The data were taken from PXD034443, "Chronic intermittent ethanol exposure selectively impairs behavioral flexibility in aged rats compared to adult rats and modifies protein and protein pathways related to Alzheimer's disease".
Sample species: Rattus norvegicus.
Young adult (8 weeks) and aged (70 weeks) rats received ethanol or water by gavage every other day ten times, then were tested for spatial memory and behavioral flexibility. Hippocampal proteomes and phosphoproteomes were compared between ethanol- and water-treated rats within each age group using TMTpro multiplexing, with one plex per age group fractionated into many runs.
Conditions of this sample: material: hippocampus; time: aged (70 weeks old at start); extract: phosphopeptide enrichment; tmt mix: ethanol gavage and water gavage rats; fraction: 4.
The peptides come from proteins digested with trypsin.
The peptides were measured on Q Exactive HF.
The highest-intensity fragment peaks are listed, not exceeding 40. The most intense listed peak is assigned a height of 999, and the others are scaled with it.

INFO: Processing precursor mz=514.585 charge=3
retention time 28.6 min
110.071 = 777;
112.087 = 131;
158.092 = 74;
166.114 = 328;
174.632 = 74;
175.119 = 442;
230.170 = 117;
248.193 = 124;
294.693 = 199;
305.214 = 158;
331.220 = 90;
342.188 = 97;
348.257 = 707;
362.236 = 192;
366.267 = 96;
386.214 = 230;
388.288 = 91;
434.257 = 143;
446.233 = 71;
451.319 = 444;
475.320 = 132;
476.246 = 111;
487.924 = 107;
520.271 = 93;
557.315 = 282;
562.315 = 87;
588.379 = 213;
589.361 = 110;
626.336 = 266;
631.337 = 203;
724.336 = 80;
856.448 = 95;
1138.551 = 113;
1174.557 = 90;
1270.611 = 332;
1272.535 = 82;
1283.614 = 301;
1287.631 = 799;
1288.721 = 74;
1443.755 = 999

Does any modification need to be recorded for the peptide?
Yes, the peptide is modified: a TMTpro tag on the N-terminus and phosphorylation on S6.

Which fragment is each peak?
175.12 y_1 +R
331.22 y_2 +R
166.11 y_2^2
557.32 y_4 +PE
362.24 b_1 +(+304.21)-G
475.32 b_2 +L
589.36 b_3 +N
158.09 y_1-17
626.34 y_5-98
112.09 immonium R-17
305.21 intact tag

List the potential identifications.
(+304.21)-GLNNDS(+79.97)PERR [99%]

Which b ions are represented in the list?
b1, b2 and b3.